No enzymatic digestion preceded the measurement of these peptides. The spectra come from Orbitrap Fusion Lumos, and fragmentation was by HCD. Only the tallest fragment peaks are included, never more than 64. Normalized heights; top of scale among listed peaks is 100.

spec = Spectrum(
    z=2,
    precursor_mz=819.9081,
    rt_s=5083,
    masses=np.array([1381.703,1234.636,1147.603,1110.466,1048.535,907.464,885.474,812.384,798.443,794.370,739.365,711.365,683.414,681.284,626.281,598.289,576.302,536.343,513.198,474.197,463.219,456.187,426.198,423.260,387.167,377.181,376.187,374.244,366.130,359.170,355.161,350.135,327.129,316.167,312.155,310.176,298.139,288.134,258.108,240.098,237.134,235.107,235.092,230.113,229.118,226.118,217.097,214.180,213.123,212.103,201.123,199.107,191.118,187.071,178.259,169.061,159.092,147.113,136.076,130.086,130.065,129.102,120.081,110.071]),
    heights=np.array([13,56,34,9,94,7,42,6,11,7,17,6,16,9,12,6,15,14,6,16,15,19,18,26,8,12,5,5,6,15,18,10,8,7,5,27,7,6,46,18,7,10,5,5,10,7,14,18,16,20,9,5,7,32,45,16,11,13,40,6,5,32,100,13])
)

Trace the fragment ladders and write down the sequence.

The neutral mass calculated from the precursor m/z 819.9081 and charge 2+ is 1637.802 Da.

y series, reading in from the C-terminus, initial value water plus a proton (19.018):
y1 147.113: +128.095 = K
y2 310.176: +163.063 = Y
y3 423.260: +113.084 = L/I
y4 536.343: +113.083 = L/I
y5 683.414: +147.071 = F
y6 798.443: +115.029 = D
y7 885.474: +87.031 = S
y8 1048.535: +163.061 = Y
y9 1147.603: +99.068 = V
y10 1234.636: +87.033 = S
y11 1381.703: +147.067 = F
MH+ minus the last y ion: 257.11 = maybe A + W, or E + Q; order not shown

b ions in order from the N-terminus, measured from a proton (1.007):
b? 187.071: +186.064 = maybe W, or A + D, or E + G; order not shown
b? 258.108: +71.037 = A

That gives (186.064 Da)AFSVYSDFLLYK; these steps do not settle the rest. Read L as L or I.

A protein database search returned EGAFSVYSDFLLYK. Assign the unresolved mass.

EG weighs 186.064, for the gap of 186.064.
Peptide mass: 1637.798 Da (calculated).

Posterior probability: 99%
Annotation: 120.081 -> immonium F; 129.102 -> y1-H2O; 130.086 -> y1-NH3; 136.076 -> immonium Y; 147.113 -> y1; 169.061 -> b2-H2O; 187.071 -> b2; 217.097 -> int. FS-H2O; 230.113 -> a3; 235.107 -> int. FS; 240.098 -> b3-H2O; 258.108 -> b3; 310.176 -> y2; 350.135 -> int. SDF; 366.130 -> int. YSD; 374.244 -> int. FLL; 376.187 -> int. DFL; 387.167 -> b4-H2O; 423.260 -> y3; 463.219 -> int. SDFL; 474.197 -> b5-H2O; 513.198 -> int. YSDF; 536.343 -> y4; 683.414 -> y5; 798.443 -> y6; 885.474 -> y7; 1048.535 -> y8; 1147.603 -> y9; 1234.636 -> y10; 1381.703 -> y11